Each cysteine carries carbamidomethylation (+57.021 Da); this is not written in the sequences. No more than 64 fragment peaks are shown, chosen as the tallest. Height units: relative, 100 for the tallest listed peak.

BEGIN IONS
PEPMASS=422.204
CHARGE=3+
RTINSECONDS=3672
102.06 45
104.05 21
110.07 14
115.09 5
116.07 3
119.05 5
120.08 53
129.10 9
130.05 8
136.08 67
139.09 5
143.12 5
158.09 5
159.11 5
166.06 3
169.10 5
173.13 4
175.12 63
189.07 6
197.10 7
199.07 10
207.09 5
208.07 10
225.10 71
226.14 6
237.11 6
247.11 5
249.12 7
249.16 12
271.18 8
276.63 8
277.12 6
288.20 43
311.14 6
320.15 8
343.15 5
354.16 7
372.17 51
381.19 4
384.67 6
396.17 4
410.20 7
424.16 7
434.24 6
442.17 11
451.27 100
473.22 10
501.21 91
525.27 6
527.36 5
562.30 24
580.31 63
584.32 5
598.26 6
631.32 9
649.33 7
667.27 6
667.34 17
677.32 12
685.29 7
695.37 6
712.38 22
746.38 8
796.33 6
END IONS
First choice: SHFEPSEYIR
Confidence in the match: very strong, 99%
Other possibilities: none
Formula: C57H81N15O18
Calculated mass: 1263.5884 Da
Protein: Aconitate hydratase, mitochondrial (Aco2, Q99KI0)
Residues: 35-44
Protein's organism: Mus musculus
Observed mass: 1263.590 Da
What each peak is:
m/z 451.27: y(3)
m/z 501.21: b(4)
m/z 225.10: b(2)
m/z 136.08: Y immonium
m/z 580.31: y(4)
m/z 175.12: y(1)
m/z 120.08: F immonium
m/z 372.17: b(3)
m/z 102.06: E immonium
m/z 288.20: y(2)
m/z 562.30: y(4)-18
m/z 667.34: y(5)
m/z 110.07: H immonium
m/z 473.22: a(4)
m/z 271.18: y(2)-17
m/z 746.38: y(6)-18
m/z 354.16: b(3)-18
m/z 649.33: y(5)-18
m/z 197.10: a(2)
m/z 249.12: internal-FE-28
m/z 685.29: b(6)
m/z 598.26: b(5)
m/z 277.12: internal-FE
m/z 226.14: y(3)(2+)
m/z 796.33: b(7)-18
m/z 434.24: y(3)-17
m/z 158.09: y(1)-17
m/z 343.15: b(6)(2+)
m/z 207.09: b(2)-18

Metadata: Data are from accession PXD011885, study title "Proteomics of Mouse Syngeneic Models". The sample originates from Mus musculus. Recorded for this sample: strain: CT26; tumor type: colorectal cancer; extract: membrane-enriched fraction. The protease used was trypsin. Acquisition details: instrument Q Exactive, fragmentation HCD.